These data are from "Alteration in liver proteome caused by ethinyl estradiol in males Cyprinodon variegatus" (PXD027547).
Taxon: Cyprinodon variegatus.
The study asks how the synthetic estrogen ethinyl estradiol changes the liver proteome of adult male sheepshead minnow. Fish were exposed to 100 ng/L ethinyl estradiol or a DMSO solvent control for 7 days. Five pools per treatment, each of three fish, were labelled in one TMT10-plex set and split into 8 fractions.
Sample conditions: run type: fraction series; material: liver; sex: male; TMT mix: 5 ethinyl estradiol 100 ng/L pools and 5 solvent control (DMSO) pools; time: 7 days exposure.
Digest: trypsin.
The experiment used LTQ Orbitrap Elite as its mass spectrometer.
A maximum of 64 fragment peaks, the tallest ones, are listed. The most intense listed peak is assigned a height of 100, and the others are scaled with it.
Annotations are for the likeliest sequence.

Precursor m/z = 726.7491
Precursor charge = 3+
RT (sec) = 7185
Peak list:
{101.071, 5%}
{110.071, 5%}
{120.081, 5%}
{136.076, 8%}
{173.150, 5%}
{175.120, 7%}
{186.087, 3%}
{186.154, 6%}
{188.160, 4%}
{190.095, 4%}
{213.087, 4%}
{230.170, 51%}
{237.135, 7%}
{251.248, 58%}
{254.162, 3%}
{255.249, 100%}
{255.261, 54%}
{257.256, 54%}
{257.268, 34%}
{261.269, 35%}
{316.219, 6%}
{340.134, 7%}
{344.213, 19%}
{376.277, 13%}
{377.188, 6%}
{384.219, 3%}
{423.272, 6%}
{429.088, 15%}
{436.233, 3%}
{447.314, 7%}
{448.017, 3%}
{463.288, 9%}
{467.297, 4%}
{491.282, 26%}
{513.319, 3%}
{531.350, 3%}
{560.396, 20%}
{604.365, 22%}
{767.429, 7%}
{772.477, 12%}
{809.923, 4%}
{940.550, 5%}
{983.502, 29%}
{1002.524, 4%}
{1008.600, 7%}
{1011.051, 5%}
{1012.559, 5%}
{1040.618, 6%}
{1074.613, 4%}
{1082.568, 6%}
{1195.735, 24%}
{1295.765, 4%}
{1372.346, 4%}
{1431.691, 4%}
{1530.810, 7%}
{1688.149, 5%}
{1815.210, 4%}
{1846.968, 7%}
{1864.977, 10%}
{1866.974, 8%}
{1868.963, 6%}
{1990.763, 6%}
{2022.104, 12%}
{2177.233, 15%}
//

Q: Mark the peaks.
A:
| m/z | ion |
|---|---|
| 376.277 | y1+ |
| 447.314 | y2+ |
| 560.396 | y3+ |
| 772.477 | y5+ |
| 513.319 | y7++ |
| 1195.735 | y9+ |
| 344.213 | b1+ |
| 491.282 | b2+ |
| 604.365 | b3+ |
| 767.429 | b4+ |
| 983.502 | b6+ |
| 1082.568 | b7+ |
| 809.923 | b12++ |
| 1008.600 | y7-NH3+ |
| 316.219 | a1+ |
| 463.288 | a2+ |
| 120.081 | imm F |
| 136.076 | imm Y |
| 230.170 | tag ion |

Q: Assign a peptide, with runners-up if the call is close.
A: (tmt)-NFIYTDVAPRPDLAK(tmt), high, 99%

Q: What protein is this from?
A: Glyoxylate reductase/hydroxypyruvate reductase (A0A3Q2GP95), residues 209 to 223.

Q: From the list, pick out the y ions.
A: y1, y2, y3, y5, y7 and y9.

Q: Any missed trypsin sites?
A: Missed sites: 0.